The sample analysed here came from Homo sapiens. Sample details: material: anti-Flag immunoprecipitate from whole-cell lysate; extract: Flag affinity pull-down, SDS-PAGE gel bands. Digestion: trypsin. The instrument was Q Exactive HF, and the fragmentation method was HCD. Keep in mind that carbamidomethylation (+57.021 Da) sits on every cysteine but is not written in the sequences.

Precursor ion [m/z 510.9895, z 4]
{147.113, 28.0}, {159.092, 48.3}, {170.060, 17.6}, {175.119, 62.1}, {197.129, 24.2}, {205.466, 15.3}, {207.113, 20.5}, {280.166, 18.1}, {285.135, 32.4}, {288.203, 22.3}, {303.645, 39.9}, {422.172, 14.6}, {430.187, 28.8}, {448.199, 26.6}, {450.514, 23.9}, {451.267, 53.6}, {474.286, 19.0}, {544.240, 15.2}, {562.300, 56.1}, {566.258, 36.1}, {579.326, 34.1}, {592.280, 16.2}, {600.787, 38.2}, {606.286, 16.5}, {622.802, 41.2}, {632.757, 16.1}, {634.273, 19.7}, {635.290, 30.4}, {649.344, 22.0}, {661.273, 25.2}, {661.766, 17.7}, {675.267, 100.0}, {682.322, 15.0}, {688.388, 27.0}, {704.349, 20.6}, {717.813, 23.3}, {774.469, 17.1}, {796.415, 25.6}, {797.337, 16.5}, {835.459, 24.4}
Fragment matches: b(10)++ 675.267, y(1) 175.119, y(4)-NH3 562.300, y(3) 451.267, imm. W 159.092, y(10)++ 622.802, y(9)++ 566.258, y(4) 579.326, b(2) 285.135, b(3)-H2O 430.187, b(3) 448.199, y(2) 288.203, y(11)++ 704.349, b(4) 634.273, a(4) 606.286, b(5) 797.337
Proposed peptide: HFYWYLTNEGIQYLR plus a potassium ion in place of a proton (+37.956 Da), site not determined (fairly confident)
Taxon: Homo sapiens